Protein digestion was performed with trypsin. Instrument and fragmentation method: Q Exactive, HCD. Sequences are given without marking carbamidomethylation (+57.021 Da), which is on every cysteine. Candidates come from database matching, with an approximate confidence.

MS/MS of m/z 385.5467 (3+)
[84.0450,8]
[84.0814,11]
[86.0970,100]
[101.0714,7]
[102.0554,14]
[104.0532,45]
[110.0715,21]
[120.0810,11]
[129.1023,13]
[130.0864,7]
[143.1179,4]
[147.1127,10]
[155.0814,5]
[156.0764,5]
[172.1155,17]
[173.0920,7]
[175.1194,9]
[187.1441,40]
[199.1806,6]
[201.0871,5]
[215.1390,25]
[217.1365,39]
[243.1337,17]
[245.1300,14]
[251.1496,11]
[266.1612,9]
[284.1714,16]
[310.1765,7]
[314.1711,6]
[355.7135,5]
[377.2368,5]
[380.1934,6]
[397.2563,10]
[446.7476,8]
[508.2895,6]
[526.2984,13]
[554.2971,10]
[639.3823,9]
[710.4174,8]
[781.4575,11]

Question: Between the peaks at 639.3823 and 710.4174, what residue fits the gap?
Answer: Observed 71.0351, residue mass 71.0371, matched to alanine (A).

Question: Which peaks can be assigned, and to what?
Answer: E-H2O immonium = 84.0450, K-NH3 immonium = 84.0814, L/I immonium = 86.0970, E immonium = 102.0554, M immonium = 104.0532, H immonium = 110.0715, y_1-H2O = 129.1023, y_1-NH3 = 130.0864, y_1 = 147.1127, int(EA-CO) = 173.0920, int(EA) = 201.0871, int(LE-CO) = 215.1390, a_2 = 217.1365, int(LE) = 243.1337, b_2 = 245.1300, int(LH) = 251.1496, y_2-H2O = 266.1612, y_2 = 284.1714, int(LEA) = 314.1711, y_6++ = 355.7135, int(ELH) = 380.1934, y_3 = 397.2563, y_8-H2O++ = 446.7476, y_4-H2O = 508.2895, y_4 = 526.2984, y_5 = 639.3823, y_6 = 710.4174, y_7 = 781.4575

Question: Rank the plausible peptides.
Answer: MLEAALELHK, probability 99%

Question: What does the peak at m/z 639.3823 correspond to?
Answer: The signal at m/z 639.3823 corresponds to y_5, namely the last 5 residues (LELHK), charge 1+.

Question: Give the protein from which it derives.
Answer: Spectrin beta chain (NEMVEDRAFT_v1g165235, A7S1C0), residues 1780 to 1789.

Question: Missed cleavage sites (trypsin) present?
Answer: No.

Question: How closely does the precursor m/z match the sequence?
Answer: +1.5 ppm, based on a calculated m/z of 385.5461.